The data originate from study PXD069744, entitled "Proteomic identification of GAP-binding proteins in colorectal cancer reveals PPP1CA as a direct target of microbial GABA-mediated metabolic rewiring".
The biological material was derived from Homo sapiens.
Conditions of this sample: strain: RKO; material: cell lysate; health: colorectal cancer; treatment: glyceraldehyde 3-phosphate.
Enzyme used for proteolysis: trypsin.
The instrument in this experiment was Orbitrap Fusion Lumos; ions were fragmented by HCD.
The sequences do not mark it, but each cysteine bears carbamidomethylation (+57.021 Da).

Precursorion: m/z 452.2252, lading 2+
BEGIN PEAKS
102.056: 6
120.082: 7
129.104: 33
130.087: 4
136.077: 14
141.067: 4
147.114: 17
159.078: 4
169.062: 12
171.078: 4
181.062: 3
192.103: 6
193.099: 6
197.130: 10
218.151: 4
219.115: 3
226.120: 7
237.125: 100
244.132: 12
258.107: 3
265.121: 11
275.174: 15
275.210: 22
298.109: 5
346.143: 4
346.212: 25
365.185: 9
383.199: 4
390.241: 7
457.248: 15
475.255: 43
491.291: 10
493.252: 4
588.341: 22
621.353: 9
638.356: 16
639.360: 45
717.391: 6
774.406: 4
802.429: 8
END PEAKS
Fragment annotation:
- 147.114: y1
- 218.151: y2
- 275.174: y3
- 346.212: y4
- 475.255: y5
- 588.341: y6
- 717.391: y7
- 774.406: y8
- 129.104: y1-H2O
- 130.087: y1-NH3
- 169.062: b2-H2O
- 298.109: b3-H2O
- 102.056: a1
- 159.078: a2
Shortlist:
1. EGEIQ[Deamidated]AGAK (90%)
Modified residues: deamidation on Q5; Theoretical neutral mass: 902.4345 Da; Bonds covered: 8 of 8; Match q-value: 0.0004; Source protein: Cytoplasmic dynein 1 intermediate chain 2 (DYNC1I2, Q13409); Location: 256-264; Residues the ladder does not order: none